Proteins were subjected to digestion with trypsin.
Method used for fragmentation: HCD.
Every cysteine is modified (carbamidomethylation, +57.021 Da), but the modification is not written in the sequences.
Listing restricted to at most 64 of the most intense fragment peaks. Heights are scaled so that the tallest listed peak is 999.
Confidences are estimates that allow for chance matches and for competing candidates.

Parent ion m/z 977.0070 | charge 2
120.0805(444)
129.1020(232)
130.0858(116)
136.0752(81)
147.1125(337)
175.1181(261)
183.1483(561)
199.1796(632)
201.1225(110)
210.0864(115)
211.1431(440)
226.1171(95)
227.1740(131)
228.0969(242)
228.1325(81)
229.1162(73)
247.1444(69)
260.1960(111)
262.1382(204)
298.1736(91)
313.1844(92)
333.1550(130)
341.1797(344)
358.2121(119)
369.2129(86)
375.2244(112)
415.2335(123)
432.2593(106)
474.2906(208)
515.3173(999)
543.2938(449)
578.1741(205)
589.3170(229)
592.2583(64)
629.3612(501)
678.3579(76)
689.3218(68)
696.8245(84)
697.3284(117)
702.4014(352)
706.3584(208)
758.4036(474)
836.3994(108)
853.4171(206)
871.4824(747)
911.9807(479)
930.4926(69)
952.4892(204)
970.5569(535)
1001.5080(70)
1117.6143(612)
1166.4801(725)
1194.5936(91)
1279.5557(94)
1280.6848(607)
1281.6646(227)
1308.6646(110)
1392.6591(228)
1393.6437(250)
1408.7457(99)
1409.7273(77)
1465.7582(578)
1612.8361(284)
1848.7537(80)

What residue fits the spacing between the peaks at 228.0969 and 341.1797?
The residue mass of leucine or isoleucine (L/I) is 113.0841, which matches the gap of 113.0828.

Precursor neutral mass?
Mass (neutral) 1951.999 Da, computed as (m/z − 1.00728) × 2.

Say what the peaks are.
imm F = 120.0805 | y1-H2O = 129.1020 | y1-NH3 = 130.0858 | imm Y = 136.0752 | y1 = 147.1125 | int(PL-CO) = 183.1483 | b2-H2O = 210.0864 | int(PL) = 211.1431 | b2 = 228.0969 | int(FV) = 247.1444 | y2 = 260.1960 | a3 = 313.1844 | int(FGQ) = 333.1550 | b3 = 341.1797 | int(PLF) = 358.2121 | int(PGTI) = 369.2129 | int(PLFG) = 415.2335 | y5 = 515.3173 | int(PLFGQ) = 543.2938 | y6 = 629.3612 | int(PLFGQY) = 706.3584 | y7 = 758.4036 | b7 = 836.3994 | y8 = 871.4824 | y16++ = 911.9807 | y9 = 970.5569 | y10 = 1117.6143 | y11 = 1280.6848 | y12 = 1408.7457 | y13 = 1465.7582 | y14 = 1612.8361

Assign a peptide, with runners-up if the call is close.
(carb)-SPLFGQYFVLENPGTIK (prob. 99%)

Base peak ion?
For m/z 515.3173, the assignment is y5: the last 5 residues (PGTIK), charge 1+.

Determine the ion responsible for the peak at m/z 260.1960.
Ion: y2. m/z: 260.1960. Corresponds to the last 2 residues (IK), charge 1+.